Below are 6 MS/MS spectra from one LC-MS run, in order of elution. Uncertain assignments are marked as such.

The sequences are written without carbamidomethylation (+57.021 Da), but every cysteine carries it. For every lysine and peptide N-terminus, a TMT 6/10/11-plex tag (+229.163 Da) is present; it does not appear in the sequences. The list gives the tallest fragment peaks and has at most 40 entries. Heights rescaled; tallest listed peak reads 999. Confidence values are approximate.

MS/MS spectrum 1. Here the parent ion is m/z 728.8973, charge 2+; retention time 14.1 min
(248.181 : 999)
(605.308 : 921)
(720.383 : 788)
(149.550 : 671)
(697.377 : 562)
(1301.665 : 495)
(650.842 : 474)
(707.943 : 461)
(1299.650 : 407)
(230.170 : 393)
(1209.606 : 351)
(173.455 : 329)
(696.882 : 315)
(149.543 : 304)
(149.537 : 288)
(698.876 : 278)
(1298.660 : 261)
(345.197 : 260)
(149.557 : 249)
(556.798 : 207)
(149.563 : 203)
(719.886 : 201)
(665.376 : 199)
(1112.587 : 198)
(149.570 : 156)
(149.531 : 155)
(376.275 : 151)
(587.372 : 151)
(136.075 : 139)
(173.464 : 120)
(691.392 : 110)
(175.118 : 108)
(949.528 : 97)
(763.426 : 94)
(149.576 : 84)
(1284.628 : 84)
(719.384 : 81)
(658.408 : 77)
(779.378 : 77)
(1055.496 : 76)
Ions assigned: -
Possible peptides: none found
Measured neutral mass: 1455.780 Da

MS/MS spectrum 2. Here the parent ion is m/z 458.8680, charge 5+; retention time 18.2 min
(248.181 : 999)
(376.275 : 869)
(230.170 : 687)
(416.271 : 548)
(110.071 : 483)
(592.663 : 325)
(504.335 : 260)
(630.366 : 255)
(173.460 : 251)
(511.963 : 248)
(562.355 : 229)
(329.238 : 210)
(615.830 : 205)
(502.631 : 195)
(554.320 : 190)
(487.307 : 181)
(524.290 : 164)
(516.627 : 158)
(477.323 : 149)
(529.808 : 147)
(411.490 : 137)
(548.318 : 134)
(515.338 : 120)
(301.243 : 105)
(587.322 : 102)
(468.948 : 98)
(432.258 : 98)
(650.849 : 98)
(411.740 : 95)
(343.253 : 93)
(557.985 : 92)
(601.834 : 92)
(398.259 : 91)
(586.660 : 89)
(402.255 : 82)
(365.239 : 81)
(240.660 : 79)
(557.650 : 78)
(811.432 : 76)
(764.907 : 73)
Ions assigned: -
Possible peptides: no peptide assigned
Measured neutral mass: 2289.304 Da

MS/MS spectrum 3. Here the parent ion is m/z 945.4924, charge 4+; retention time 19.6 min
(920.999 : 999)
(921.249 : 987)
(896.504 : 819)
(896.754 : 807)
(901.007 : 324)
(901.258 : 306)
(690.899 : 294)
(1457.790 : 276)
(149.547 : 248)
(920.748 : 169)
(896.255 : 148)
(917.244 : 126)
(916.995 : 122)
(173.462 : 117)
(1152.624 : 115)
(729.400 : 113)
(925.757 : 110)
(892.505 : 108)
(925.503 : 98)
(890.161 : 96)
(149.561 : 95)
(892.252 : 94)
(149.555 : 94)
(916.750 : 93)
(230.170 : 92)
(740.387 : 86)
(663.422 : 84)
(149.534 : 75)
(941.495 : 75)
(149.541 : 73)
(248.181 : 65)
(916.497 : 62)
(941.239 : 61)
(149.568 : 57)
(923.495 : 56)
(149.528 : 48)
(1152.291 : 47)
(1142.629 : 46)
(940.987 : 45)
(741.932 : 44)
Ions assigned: -
Possible peptides: unknown
Measured neutral mass: 3777.940 Da

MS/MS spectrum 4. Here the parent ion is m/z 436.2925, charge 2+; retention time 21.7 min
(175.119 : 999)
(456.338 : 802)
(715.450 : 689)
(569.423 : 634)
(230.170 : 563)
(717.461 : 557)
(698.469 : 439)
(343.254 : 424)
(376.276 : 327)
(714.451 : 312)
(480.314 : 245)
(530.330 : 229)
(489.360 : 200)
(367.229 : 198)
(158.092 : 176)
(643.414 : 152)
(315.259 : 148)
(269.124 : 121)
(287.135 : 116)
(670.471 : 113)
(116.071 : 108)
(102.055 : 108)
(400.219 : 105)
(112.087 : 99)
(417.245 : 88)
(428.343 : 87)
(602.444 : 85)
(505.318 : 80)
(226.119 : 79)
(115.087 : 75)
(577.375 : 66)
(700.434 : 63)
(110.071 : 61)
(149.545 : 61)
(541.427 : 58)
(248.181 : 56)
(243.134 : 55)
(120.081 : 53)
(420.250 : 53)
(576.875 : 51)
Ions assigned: -
Possible peptides: none found
Measured neutral mass: 870.570 Da

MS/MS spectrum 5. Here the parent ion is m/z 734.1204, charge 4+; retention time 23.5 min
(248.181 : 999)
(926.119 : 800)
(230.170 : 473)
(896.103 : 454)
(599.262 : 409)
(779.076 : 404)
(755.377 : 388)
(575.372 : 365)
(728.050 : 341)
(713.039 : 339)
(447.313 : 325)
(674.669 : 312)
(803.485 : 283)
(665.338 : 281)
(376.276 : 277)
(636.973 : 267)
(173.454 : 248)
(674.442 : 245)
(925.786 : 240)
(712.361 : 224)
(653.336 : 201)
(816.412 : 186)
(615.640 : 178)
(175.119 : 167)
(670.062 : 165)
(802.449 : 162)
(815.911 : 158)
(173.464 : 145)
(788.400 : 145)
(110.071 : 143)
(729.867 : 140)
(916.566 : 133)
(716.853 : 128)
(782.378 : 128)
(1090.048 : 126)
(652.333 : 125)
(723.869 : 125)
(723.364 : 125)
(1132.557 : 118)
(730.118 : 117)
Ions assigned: -
Possible peptides: no reliable match
Measured neutral mass: 2932.452 Da

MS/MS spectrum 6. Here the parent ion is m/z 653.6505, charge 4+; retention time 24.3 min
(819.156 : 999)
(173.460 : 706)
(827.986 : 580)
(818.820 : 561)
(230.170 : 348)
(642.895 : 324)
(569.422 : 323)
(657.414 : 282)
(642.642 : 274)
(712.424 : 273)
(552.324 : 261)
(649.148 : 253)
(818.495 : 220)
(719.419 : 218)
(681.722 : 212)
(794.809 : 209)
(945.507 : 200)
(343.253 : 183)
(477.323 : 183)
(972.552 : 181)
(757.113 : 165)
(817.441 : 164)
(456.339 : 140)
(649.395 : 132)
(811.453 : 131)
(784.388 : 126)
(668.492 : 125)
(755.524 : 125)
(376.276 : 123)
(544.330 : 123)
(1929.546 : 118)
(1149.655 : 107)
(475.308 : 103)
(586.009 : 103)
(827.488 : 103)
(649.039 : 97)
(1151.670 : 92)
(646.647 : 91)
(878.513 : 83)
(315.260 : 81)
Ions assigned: -
Possible peptides: unknown
Measured neutral mass: 2610.573 Da

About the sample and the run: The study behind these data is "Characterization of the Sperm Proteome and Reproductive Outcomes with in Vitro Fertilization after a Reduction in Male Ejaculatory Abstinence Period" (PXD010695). Sample source (organism): Homo sapiens. The sample: material: sperm from semen; clinical group: normal. The protease here was trypsin. Instrument: Orbitrap Fusion, HCD.